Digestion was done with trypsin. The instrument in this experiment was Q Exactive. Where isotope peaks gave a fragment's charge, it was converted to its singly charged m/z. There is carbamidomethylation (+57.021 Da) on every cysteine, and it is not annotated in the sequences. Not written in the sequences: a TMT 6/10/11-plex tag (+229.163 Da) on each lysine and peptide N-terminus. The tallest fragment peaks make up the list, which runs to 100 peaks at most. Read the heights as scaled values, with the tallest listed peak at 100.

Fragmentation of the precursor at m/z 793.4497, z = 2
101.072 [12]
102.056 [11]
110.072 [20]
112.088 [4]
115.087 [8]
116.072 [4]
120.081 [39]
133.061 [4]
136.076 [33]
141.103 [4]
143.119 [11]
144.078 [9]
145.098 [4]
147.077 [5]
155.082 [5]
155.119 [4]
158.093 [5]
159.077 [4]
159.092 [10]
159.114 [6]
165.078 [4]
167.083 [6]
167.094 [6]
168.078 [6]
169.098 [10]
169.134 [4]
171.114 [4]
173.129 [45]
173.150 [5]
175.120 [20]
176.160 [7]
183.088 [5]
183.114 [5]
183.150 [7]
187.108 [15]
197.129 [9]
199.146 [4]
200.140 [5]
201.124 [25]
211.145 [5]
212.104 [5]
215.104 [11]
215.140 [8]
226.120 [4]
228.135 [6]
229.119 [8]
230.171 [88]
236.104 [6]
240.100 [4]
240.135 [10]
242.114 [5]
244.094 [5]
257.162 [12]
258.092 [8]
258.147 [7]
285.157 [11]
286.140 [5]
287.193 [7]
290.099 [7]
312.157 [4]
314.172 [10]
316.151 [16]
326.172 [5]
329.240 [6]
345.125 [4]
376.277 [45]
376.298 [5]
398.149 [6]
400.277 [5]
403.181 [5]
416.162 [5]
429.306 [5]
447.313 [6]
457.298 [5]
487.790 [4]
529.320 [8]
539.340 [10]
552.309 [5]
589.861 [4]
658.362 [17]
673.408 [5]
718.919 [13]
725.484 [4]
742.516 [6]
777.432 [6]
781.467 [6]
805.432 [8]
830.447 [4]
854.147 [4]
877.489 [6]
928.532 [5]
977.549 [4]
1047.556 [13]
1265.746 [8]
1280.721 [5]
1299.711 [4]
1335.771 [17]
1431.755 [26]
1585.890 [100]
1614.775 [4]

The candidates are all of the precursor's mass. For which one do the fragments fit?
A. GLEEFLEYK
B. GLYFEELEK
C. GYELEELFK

Answer: A
Per candidate, the matched b and y ions number 11 for A, 4 for B and 3 for C.

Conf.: very high, 99%
Ion assignments: immonium E at 102.06, immonium F at 120.08, immonium Y at 136.08, intact tag at 230.17, b1+ at 287.19, y1+ at 376.28, b2+ at 400.28, b3+ at 529.32, y2+ at 539.34, b4+ at 658.36, a5+ at 777.43, y4+ at 781.47, b5+ at 805.43, y5+ at 928.53, b7+ at 1047.56, y8+ at 1299.71, precursor+ at 1585.89